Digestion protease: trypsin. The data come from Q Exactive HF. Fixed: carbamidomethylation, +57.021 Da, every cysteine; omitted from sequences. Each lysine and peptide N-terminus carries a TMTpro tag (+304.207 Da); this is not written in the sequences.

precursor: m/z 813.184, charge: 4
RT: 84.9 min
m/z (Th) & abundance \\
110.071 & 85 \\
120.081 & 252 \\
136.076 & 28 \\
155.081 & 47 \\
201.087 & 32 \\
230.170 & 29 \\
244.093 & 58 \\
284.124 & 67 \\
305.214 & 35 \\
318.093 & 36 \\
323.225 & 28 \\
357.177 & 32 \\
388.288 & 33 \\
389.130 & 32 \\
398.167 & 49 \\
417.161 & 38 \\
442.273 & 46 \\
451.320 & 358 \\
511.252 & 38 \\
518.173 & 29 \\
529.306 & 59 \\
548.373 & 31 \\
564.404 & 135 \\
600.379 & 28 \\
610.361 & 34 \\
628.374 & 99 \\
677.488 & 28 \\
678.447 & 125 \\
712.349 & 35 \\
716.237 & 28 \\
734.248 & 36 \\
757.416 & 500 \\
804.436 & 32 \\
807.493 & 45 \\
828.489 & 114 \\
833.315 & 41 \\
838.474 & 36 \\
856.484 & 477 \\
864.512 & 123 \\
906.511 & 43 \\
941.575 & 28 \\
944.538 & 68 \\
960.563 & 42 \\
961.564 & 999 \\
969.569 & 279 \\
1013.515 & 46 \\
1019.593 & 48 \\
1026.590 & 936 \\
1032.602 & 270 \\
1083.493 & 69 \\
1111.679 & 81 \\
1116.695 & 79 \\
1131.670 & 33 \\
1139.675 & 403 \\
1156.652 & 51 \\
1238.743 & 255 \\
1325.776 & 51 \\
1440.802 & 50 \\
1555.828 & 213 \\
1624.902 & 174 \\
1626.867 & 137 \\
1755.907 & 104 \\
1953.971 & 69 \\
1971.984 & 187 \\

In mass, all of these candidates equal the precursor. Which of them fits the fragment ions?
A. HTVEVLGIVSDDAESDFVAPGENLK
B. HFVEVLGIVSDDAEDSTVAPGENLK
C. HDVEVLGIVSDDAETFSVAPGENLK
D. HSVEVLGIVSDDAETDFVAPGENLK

Choice D (HSVEVLGIVSDDAETDFVAPGENLK).

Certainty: 0.99
Matched peaks: imm(H) at 110.07, imm(F) at 120.08, internal PG at 155.08, internal AE at 201.09, internal EN at 244.09, internal PGE at 284.12, cleaved tag at 305.21, internal SDD at 318.09, internal ENL at 357.18, internal SDDA at 389.13, internal PGEN at 398.17, internal VSDD at 417.16, b1 at 442.27, y1 at 451.32, internal PGENL at 511.25, b2 at 529.31, y2 at 564.40, a3 at 600.38, b3-H2O at 610.36, b3 at 628.37, y3 at 678.45, b4 at 757.42, y4 at 807.49, a5 at 828.49, b5-H2O at 838.47, b5 at 856.48, y5 at 864.51, a6 at 941.58, y6-NH3 at 944.54, y6 at 961.56, b6 at 969.57, b7 at 1026.59, y7 at 1032.60, a8 at 1111.68, y8 at 1131.67, b8 at 1139.68, b9 at 1238.74, b10 at 1325.78, b11 at 1440.80, b12 at 1555.83, b13 at 1626.87, b14 at 1755.91, b16-H2O at 1953.97, b16 at 1971.98